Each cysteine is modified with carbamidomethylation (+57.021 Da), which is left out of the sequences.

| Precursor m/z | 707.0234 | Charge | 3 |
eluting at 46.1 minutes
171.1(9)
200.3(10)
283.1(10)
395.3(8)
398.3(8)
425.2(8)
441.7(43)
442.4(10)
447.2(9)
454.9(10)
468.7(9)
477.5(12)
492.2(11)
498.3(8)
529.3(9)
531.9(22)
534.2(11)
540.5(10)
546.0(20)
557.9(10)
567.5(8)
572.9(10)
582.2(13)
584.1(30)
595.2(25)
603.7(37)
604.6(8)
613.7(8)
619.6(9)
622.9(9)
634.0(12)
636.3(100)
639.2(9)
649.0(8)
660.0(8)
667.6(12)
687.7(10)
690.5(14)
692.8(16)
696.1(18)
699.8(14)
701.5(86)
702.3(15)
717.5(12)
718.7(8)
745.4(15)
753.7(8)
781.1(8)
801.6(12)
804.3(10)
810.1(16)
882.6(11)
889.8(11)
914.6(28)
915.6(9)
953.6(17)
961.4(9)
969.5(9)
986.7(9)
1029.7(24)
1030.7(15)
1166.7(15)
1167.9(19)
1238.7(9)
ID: (+43.01)-RGFNNIHAHDLNEVNLGR
Confidence: 0.70
Other contenders: -
Neutral mass: 2118.048 Da
Fragment matches: 914.6 is y8, 1029.7 is y9, 1166.7 is y10, 584.1 is y10++, 619.6 is y11++, 572.9 is y15+++, 200.3 is b1, 745.4 is b6, 882.6 is b7, 441.7 is b7++, 953.6 is b8, 477.5 is b8++, 546.0 is b9++, 603.7 is b10++, 660.0 is b11++, 540.5 is y5-H2O, 801.6 is y7 or y14++, 915.6 is y8 isotope, 1030.7 is y9 isotope

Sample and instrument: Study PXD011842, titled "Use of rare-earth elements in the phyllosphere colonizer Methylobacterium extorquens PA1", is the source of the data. Organism of origin: Methylorubrum extorquens PA1. The sample: strain: PA1; material: bacterial cells. The peptides result from digestion with trypsin. Precursors were fragmented using HCD; instrument: Orbitrap Fusion. Fragment tolerance: 0.5 m/z.